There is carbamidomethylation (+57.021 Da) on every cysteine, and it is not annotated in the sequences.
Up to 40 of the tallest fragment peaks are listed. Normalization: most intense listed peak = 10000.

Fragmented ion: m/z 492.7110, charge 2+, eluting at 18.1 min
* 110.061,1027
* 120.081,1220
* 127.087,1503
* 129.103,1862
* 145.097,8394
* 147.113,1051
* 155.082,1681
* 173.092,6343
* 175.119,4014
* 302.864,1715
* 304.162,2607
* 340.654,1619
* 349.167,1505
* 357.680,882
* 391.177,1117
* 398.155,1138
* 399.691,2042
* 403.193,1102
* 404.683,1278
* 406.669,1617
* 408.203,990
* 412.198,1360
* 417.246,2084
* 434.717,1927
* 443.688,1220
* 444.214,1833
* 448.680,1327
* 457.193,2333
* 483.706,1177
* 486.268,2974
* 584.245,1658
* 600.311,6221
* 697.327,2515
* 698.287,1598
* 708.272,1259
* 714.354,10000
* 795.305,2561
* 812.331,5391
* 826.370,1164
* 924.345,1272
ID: ATNNS[+79.9663]LER 0.99
Modified residues: phosphorylation on S5; Chemical formula: C35H62N13O18P; Matched intensity: 69%; Bond coverage: 7 of 7; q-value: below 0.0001; Organism: Homo sapiens; Observed mass: 983.407 Da
Ions assigned: a2 145.10 | b2-H2O 155.08 | b2 173.09 | y1 175.12 | y2 304.16 | y6-H3PO4++ 357.68 | y6-NH3++ 398.16 | y6++ 406.67 | y7-H3PO4++ 408.20 | y3 417.25 | y7-NH3++ 448.68 | y7++ 457.19 | parent-H2O++ 483.71 | y4-H3PO4 486.27 | y4 584.25 | y5-H3PO4 600.31 | y5 698.29 | y6-H3PO4 714.35 | y6-NH3 795.31 | y6 812.33

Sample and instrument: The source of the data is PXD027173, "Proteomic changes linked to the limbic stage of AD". The analysed material came from Homo sapiens. Recorded for this sample: material: brain tissue, entorhinal cortex; clinical group: Alzheimer's disease (Braak stage III-IV); extract: Fe(III)-IMAC phosphopeptide enrichment. The protease used was trypsin. Instrument: Q Exactive HF; fragmentation: HCD.